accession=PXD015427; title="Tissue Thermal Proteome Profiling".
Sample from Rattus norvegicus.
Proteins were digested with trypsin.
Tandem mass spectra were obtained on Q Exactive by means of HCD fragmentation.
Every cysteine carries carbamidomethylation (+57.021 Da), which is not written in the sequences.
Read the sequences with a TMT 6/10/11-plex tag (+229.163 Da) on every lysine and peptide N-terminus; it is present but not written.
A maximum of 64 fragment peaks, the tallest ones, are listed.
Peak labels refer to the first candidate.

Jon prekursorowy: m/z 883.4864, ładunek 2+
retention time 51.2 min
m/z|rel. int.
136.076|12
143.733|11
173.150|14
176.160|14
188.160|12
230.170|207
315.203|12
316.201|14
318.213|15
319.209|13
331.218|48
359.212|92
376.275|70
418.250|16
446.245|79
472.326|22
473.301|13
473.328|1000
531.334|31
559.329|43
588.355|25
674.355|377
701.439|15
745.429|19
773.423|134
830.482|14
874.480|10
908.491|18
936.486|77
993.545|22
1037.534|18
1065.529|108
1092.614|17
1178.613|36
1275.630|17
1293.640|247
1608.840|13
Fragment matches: y1 at 376.275; y2 at 473.328; y3 at 588.355; y4 at 701.439; y5 at 830.482; y6 at 993.545; y7 at 1092.614; b1 at 359.212; b2 at 446.245; b3 at 559.329; b4 at 674.355; b5 at 773.423; b6 at 936.486; b7 at 1065.529; b8 at 1178.613; b9 at 1293.640; b9-H2O at 1275.630; a1 at 331.218; a2 at 418.250; a3 at 531.334; a5 at 745.429; a6 at 908.491; a7 at 1037.534; p-H2O^2 at 874.480; Y immonium at 136.076; cleaved tag at 230.170
Candidate peptides:
#1 ESLDVYELDPK [confident, 99%]
Modifications: only the fixed ones
Source protein: Acid ceramidase (Asah1, Q6P7S1)
Position in protein: 299-309
Neutral mass: 1764.958 Da